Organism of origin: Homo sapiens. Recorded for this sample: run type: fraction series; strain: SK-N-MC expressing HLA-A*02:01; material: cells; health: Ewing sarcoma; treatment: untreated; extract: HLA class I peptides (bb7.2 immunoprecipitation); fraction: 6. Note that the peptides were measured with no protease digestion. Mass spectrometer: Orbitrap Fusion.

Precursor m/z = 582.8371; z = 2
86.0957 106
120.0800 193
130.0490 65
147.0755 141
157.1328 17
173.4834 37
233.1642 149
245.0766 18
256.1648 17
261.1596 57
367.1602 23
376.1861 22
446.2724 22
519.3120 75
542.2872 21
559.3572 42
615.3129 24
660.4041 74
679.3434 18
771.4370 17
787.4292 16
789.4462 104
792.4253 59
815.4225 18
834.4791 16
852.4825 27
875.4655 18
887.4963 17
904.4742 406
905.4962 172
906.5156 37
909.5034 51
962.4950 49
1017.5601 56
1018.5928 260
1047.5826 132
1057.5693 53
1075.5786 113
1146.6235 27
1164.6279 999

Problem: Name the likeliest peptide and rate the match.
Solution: {"ALAGPGPDLLLQ": "99%"}

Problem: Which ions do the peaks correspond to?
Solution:
- 86.0957: imm(L/I)
- 130.0490: y1-NH3
- 147.0755: y1
- 157.1328: a2
- 256.1648: b3
- 367.1602: internal PGPD
- 679.3434: b8
- 792.4253: b9
- 834.4791: y8-H2O
- 852.4825: y8
- 887.4963: b10-H2O
- 909.5034: y9
- 1018.5928: b11
Looks chimeric with: FLDETLRSLA (2+), giving b2 261.1596, b3 376.1861, y4 446.2724, y5 559.3572, y6 660.4041, y7 789.4462, b7 875.4655, y8 904.4742, b8 962.4950, y9 1017.5601, b9 1075.5786